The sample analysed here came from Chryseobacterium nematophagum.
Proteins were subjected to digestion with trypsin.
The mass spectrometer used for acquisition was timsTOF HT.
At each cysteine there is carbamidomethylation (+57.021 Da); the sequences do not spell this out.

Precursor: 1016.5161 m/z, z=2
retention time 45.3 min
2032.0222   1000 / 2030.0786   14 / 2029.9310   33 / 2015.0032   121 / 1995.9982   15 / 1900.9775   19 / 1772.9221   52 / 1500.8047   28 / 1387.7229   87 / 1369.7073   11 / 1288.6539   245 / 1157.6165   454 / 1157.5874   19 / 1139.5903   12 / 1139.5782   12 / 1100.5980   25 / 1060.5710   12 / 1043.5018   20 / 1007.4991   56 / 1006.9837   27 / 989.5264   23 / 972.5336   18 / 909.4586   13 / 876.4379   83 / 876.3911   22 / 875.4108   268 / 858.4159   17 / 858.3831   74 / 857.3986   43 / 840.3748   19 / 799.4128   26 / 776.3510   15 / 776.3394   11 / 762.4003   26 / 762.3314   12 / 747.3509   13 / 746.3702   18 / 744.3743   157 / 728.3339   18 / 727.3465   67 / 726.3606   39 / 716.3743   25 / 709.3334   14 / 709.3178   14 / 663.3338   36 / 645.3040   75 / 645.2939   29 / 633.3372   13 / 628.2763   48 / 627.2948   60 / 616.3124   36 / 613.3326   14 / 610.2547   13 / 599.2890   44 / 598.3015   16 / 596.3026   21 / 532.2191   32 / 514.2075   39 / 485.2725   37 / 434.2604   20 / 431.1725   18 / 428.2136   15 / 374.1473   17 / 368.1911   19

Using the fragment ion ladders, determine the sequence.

A neutral mass of 2031.018 Da follows from the precursor at m/z 1016.5161 with charge 2+.

The y ions, taken from the C-terminus, build up from water plus a proton (19.018):
y? 434.2604: +415.2426 = a gap of unknown composition
y? 663.3338: +229.0734 = maybe D + N; order not shown
y? 762.4003: +99.0665 = V
y? 876.4379: +114.0376 = N
y? 989.5264: +113.0885 = L/I
y? 1060.5710: +71.0446 = A
y? 1157.6165: +97.0455 = P
y? 1288.6539: +131.0374 = M
y? 1387.7229: +99.0690 = V
y? 1500.8047: +113.0818 = L/I
y? 1772.9221: +272.1174 = a gap of unknown composition
y? 1900.9775: +128.0554 = Q
Delta (MH+ - last y): 131.05 = M

The b ladder begins at 1.007 (a proton) and is read from the N-terminus:
b? 374.1473: +373.1400 = a gap of unknown composition
b? 431.1725: +57.0252 = G
b? 532.2191: +101.0466 = T
b? 645.3040: +113.0849 = L/I
b? 744.3743: +99.0703 = V
b? 875.4108: +131.0365 = M
b? 1043.5018: +168.0910 = maybe A + P; order not shown
b? 1369.7073: +326.2055 = a gap of unknown composition

Between the cleavages of b 374.1473 and y 1772.9221, by the precursor mass: 114.04 = N

These steps get as far as MQNGTLVMPALNV[229.0734][415.2426], leaving the gaps open. Mass does not tell L from I, so L stands for either.

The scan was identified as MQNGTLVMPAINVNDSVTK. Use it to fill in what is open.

229.0734 Da is ND, whose residues add up to 229.070.
415.2426 Da is SVTK, whose residues add up to 415.243.
Total: 2031.013 Da calculated, 2031.018 Da from the precursor.

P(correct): 99%
Ion assignments: 374.15 b3, 431.17 b4, 434.26 y4, 514.21 b5-18, 532.22 b5, 627.29 b6-18, 628.28 b6-17, 645.30 b6, 663.33 y6, 716.37 a7, 726.36 b7-18, 727.35 b7-17, 744.37 b7, 762.40 y7, 857.40 b8-18, 858.38 b8-17, 875.41 b8, 876.44 y8, 989.53 y9, 1007.50 precursor-18^2, 1043.50 b10, 1060.57 y10, 1157.62 y11, 1288.65 y12, 1369.71 b13, 1387.72 y13, 1500.80 y14, 1772.92 y17, 1900.98 y18, 2032.02 precursor